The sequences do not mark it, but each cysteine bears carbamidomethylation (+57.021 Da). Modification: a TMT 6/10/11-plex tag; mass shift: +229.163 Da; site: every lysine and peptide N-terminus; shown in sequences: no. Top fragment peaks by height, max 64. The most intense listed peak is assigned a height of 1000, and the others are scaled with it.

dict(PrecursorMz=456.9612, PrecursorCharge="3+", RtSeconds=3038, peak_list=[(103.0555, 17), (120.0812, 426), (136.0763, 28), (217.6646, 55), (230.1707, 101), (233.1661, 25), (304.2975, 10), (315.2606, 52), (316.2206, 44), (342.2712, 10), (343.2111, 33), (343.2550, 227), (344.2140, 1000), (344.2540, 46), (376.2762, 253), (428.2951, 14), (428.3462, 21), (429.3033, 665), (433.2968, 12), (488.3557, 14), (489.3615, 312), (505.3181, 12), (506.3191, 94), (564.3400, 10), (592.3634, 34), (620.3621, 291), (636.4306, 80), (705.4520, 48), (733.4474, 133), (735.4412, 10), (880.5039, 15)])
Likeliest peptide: LYNLFLK
Assignment confidence: 0.99
Intensity explained: 51%
Measured neutral mass: 1367.862 Da
Order not fixed by the main ion series: none
Assigned peaks: immonium F (120.0812); immonium Y (136.0763); whole tag (230.1707); a1 (315.2606); b1 (343.2550); y1 (376.2762); y2 (489.3615); b2 (506.3191); a3 (592.3634); b3 (620.3621); y3 (636.4306); a4 (705.4520); b4 (733.4474)

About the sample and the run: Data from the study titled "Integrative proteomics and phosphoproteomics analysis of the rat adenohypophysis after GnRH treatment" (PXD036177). Sampled organism(s): Rattus norvegicus. The sample: material: adenohypophysis; multiplexed conditions: negative control and GnRH (gonadorelin) treated. The proteins had been digested by trypsin. The instrument was Q Exactive HF, and the fragmentation method was HCD.